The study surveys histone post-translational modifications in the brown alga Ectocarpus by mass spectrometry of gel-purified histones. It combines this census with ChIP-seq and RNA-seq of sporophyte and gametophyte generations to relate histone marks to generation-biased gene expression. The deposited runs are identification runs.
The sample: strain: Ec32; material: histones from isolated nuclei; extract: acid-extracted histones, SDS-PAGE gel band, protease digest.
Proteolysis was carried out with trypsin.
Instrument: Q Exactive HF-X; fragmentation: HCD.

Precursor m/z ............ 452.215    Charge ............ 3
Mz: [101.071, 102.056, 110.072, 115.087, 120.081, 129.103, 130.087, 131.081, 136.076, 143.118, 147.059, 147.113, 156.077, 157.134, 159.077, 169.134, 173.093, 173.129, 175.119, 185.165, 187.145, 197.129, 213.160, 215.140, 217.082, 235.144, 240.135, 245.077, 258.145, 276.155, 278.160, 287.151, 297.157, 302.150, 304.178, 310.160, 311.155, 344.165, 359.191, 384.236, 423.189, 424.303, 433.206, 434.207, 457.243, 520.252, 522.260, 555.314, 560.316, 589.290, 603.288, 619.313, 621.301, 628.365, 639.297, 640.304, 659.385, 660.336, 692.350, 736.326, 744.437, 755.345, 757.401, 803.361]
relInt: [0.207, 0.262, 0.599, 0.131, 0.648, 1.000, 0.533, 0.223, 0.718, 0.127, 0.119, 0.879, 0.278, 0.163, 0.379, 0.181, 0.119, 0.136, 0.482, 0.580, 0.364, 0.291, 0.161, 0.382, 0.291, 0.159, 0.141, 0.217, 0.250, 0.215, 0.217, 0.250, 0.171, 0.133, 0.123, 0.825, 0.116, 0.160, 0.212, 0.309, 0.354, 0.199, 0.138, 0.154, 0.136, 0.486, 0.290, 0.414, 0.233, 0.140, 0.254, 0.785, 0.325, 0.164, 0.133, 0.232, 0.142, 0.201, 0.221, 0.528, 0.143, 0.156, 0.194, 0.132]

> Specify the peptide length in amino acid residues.
11 residues.

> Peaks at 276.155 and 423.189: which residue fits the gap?
The match is methionine (M) with oxidation: gap 147.034, residue mass 147.035.

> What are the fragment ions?
imm. E: 102.056
imm. F: 120.081
y1-H2O: 129.103
y1-NH3: 130.087
y1: 147.113
y2-H2O: 258.145
y2: 276.155
y5-CH4SO^2: 278.160
b2-NH3: 287.151
b5-H2O^2: 302.150
b2: 304.178
y5^2: 310.160
b5^2: 311.155
internal PVM(ox): 344.165
y3-CH4SO: 359.191
y3: 423.189
b4: 520.252
y4: 522.260
y5-CH4SO: 555.314
b5-H2O: 603.288
y5: 619.313
b5: 621.301
b6: 736.326

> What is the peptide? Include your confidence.
FRTDTDPVM(ox)EK
Estimated confidence: 99%

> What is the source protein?
Argininosuccinate lyase (ASL, D8LTB1), residues 22 to 32.

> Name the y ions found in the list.
y1, y2, y3, y4 and y5.

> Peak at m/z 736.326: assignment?
Ion b6 is the peak at m/z 736.326: the first 6 residues (FRTDTD), charge 1+.